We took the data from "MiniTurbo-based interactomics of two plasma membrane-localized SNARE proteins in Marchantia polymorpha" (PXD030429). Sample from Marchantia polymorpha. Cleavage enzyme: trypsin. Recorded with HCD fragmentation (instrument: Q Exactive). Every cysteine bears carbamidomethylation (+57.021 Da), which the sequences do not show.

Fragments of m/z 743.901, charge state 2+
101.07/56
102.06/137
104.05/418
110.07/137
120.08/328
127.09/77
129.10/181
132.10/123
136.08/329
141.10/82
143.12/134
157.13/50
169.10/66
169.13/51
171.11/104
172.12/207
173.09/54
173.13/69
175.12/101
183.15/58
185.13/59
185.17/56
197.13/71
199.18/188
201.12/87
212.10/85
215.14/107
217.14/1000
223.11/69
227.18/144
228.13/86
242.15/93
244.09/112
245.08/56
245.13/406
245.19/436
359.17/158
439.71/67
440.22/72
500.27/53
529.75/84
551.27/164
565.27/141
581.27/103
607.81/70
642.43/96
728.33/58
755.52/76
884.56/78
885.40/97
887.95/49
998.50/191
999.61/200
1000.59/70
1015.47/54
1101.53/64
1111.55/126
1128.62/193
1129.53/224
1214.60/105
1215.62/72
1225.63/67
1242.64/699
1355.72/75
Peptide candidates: {"MLNEDELRGALLL": 0.99}
Molecular formula: C64H111N17O21S
Calculated mass: 1485.7861 Da
Explained intensity: 42%
Bonds covered: 9 of 12
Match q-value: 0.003
Neutral mass: 1485.787 Da
Peptide ends: one end was not made by the enzyme
Order not shown by the fragments: M1-L2, E4-D5, R8-G9
Assignments: Imm-E = 102.06 | Imm-M = 104.05 | y1 = 132.10 | a2 = 217.14 | y2-H2O = 227.18 | int GAL = 242.15 | b2 = 245.13 | y2 = 245.19 | b3 = 359.17 | b9²⁺ = 529.75 | b10²⁺ = 565.27 | y6 = 642.43 | y7 = 755.52 | y8 = 884.56 | a10 = 1101.53 | y10 = 1128.62 | b10 = 1129.53 | b12 = 1355.72